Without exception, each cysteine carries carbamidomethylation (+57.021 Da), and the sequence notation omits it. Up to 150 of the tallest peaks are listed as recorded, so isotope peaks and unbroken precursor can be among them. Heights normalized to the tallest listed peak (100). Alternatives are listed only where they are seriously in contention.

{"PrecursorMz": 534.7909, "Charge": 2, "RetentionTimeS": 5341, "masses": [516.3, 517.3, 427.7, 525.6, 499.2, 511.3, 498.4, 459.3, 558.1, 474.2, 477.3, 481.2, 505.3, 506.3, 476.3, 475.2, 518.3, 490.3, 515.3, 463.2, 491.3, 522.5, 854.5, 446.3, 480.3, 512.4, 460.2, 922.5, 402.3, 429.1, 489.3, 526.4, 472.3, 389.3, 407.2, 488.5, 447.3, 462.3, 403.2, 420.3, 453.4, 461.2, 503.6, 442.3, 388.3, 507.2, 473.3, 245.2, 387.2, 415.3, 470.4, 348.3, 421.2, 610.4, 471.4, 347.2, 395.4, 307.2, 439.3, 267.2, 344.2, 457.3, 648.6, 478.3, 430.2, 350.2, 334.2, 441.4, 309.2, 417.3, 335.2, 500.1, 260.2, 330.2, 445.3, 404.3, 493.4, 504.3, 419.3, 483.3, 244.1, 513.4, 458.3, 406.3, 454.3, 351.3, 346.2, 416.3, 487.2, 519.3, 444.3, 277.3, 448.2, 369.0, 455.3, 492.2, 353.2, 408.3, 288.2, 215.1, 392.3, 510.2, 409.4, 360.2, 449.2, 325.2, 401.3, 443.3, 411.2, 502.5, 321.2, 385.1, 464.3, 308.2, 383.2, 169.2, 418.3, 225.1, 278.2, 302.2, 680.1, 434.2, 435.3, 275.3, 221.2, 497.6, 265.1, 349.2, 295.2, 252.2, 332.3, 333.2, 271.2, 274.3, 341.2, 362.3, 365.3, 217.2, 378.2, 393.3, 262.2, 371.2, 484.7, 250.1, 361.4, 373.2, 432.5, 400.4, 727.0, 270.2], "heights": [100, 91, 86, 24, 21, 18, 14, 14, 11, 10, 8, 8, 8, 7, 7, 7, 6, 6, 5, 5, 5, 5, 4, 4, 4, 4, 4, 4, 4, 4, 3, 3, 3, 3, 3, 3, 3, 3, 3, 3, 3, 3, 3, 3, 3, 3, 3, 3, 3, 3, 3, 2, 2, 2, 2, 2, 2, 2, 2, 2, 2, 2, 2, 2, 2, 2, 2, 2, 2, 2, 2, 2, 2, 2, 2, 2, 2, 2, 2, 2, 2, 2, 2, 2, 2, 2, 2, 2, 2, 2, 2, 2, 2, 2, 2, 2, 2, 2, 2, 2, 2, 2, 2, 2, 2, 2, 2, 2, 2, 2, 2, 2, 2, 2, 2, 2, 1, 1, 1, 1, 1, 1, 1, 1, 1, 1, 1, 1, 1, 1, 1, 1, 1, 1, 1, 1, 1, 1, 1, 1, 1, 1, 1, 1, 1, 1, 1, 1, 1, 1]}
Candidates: {"[Formyl]-SVPM[Oxidation]VPPGIK": "75%", "S[Formyl]VPM[Oxidation]VPPGIK": "5%", "[Formyl]-SVP[Oxidation]MVPPGIK": "5%"}
Source protein: Lumican (LUM, P51884)
Neutral mass: 1067.567 Da
Identified fragments, assuming the first: y2 = 260.2; y8++ = 427.7; b4 = 459.3; b4 13C = 460.2; y9++ = 477.3; y5 = 511.3; y5 13C = 512.4; p-H2O++ = 525.6; b5 = 558.1; y6 = 610.4; y8 = 854.5; b9 = 922.5

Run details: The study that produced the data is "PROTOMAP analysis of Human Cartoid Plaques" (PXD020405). This one is from Homo sapiens. 100 µg protein extract separated on 10% SDS-PAGE; each lane cut into 22 bands, in-gel trypsin digestion; label-free LC-MS/MS on LTQ or LTQ Orbitrap Velos. The sample: material: carotid atherosclerotic plaque tissue; clinical group: carotid atherosclerosis; method: SDS-PAGE in-gel tryptic digest, label-free LC-MS/MS; fraction: gel band 7. Digestion: trypsin. Ions fragmented via CID. The fragment scans are low resolution (about ±0.5 m/z).